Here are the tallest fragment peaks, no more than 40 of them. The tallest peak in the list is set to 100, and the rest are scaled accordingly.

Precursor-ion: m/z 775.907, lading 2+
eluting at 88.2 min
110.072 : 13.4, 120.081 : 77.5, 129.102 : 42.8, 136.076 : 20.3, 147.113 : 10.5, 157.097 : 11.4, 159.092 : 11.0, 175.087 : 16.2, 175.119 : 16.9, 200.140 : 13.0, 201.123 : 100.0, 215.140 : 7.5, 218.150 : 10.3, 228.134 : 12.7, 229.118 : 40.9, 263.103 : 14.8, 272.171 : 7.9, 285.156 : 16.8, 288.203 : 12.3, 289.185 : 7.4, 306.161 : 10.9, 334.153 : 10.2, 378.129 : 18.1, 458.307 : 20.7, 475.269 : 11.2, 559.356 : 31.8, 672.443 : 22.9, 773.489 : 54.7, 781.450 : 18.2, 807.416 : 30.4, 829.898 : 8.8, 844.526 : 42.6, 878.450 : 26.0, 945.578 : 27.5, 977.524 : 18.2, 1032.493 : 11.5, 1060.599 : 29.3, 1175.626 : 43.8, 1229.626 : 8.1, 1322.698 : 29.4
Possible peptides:
1. DIFDDTATLTGILR, firm
Modifications: none; Theoretical neutral mass: 1549.7988 Da; Share of listed intensity explained: 63%; Neutral mass: 1549.799 Da; Stretches of unproven order: D1-I2, G11-I12
Matched peaks:
110.072 : 13.4 (?), 120.081 : 77.5 (imm(F)), 129.102 : 42.8 (?), 136.076 : 20.3 (?), 147.113 : 10.5 (?), 157.097 : 11.4 (?), 159.092 : 11.0 (?), 175.087 : 16.2 (?), 175.119 : 16.9 (y1), 200.140 : 13.0 (?), 201.123 : 100.0 (a2), 215.140 : 7.5 (internal TL), 218.150 : 10.3 (?), 228.134 : 12.7 (?), 229.118 : 40.9 (b2), 263.103 : 14.8 (internal FD), 272.171 : 7.9 (?), 285.156 : 16.8 (?), 288.203 : 12.3 (y2), 289.185 : 7.4 (?), 306.161 : 10.9 (?), 334.153 : 10.2 (?), 378.129 : 18.1 (internal FDD), 458.307 : 20.7 (y4), 475.269 : 11.2 (?), 559.356 : 31.8 (y5), 672.443 : 22.9 (y6), 773.489 : 54.7 (y7), 781.450 : 18.2 (?), 807.416 : 30.4 (?), 829.898 : 8.8 (?), 844.526 : 42.6 (y8), 878.450 : 26.0 (?), 945.578 : 27.5 (y9), 977.524 : 18.2 (?), 1032.493 : 11.5 (?), 1060.599 : 29.3 (y10), 1175.626 : 43.8 (y11), 1229.626 : 8.1 (?), 1322.698 : 29.4 (y12)
Probably mixed in: GVQYLNEIKDSVVAGFQWAAK, charge 3, m/z 775.07; its peaks: y1 (147.113); b2 (157.097); y2 (218.150); b3 (285.156); y3 (289.185); y4 (475.269); y7 (807.416); y8 (878.450); y9 (977.524)

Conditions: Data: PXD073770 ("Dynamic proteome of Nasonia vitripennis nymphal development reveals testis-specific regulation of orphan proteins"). The biological material was derived from Nasonia vitripennis. Digestion enzyme: trypsin. The spectra were recorded on Q Exactive HF.